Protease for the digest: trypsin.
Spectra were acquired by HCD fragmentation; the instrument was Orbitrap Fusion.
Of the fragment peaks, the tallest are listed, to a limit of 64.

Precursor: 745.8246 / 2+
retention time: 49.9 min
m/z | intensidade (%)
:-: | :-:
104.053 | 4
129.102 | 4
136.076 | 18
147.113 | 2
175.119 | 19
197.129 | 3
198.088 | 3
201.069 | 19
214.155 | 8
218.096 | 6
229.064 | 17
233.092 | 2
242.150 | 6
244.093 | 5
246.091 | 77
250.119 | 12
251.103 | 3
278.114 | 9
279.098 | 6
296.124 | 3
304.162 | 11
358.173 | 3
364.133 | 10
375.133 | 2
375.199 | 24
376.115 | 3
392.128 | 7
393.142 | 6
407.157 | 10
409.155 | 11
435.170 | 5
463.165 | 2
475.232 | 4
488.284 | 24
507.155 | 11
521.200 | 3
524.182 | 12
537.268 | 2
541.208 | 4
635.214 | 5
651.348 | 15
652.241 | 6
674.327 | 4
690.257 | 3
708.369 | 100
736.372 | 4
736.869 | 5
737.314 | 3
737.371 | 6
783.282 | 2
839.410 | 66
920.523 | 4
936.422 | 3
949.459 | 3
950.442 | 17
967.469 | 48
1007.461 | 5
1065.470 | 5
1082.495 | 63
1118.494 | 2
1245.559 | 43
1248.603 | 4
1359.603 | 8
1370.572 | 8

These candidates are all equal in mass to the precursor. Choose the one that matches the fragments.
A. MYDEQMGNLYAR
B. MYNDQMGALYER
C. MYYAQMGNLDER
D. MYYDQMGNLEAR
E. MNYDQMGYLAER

Choice E, MNYDQMGYLAER. The b and y ions that match come to 2 for A, 12 for B, 3 for C, 4 for D and 16 for E.

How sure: near certain, 99%
Marked peaks:
- 175.119: y1
- 304.162: y2
- 375.199: y3
- 488.284: y4
- 651.348: y5
- 708.369: y6
- 839.410: y7
- 967.469: y8
- 1082.495: y9
- 1245.559: y10
- 1359.603: y11
- 246.091: b2
- 409.155: b3
- 524.182: b4
- 652.241: b5
- 783.282: b6
- 358.173: y3-NH3
- 949.459: y8-H2O
- 950.442: y8-NH3
- 475.232: y8-H2O++
- 1065.470: y9-NH3
- 229.064: b2-NH3
- 392.128: b3-NH3
- 507.155: b4-NH3
- 635.214: b5-NH3
- 218.096: a2
- 737.314: prec-NH3++
- 244.093: internal-DQ
- 250.119: internal-NY-CO
- 251.103: internal-YD-CO
- 278.114: internal-NY
- 279.098: internal-YD
- 375.133: internal-DQM
- 393.142: internal-NYD
- 407.157: internal-YDQ
- 521.200: internal-NYDQ
- 104.053: imm. M
- 136.076: imm. Y